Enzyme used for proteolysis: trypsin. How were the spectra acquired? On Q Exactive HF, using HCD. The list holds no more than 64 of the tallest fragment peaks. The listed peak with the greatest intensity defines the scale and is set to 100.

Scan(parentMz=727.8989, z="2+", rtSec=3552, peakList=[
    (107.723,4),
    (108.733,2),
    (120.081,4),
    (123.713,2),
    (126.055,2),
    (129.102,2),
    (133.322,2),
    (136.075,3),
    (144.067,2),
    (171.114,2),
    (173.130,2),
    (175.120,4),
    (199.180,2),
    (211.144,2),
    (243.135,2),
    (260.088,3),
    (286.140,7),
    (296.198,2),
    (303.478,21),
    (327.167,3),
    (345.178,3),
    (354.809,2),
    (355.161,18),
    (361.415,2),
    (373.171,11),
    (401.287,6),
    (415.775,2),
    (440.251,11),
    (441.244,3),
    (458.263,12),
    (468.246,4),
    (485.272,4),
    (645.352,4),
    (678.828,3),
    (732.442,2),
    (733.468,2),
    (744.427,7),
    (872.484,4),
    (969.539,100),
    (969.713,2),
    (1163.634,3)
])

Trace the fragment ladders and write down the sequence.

The neutral mass of the precursor (m/z 727.8989, 2+) is 1453.783 Da.

Reading the y ions from the C-terminus, with water plus a proton (19.018) as the start:
y1 175.120: +156.102 = R
y3 401.287: +226.167 = perhaps L/I + L/I
y5 645.352: +244.065 = a gap that fits D + E (order open)
y6 744.427: +99.075 = V
y7 872.484: +128.057 = Q
y8 969.539: +97.055 = P
Difference between MH+ and the last y ion: 485.25 = a gap, not read here

b-ion series, N-terminus onward, starting at 1.007 (a proton):
b2 171.114: +170.107 = a gap that fits A + V, or G + L/I (order open)
b3 286.140: +115.026 = D
b4 373.171: +87.031 = S

The complement of y 969.539 lies 113.09 from b 373.171: L/I

Reading, N- to C-terminus: [170.107]DSLPQV[244.065][226.167]R (unresolved stretches are given as masses). Leu and Ile weigh the same, so both are written L.

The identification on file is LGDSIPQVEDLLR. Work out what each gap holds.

170.107 Da is LG, whose residues add up to 170.106.
244.065 Da is ED, whose residues add up to 244.070.
226.167 Da is LL, whose residues add up to 226.168.
Whole peptide: calculated 1453.778 Da, measured 1453.783.

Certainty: 99%
Assigned peaks:
  175.120 y1
  401.287 y3
  645.352 y5
  744.427 y6
  872.484 y7
  969.539 y8
  485.272 y8(2+)
  171.114 b2
  286.140 b3
  373.171 b4
  355.161 b4-H2O
  468.246 b5-H2O
  345.178 a4
  211.144 int. IP
  260.088 int. GDS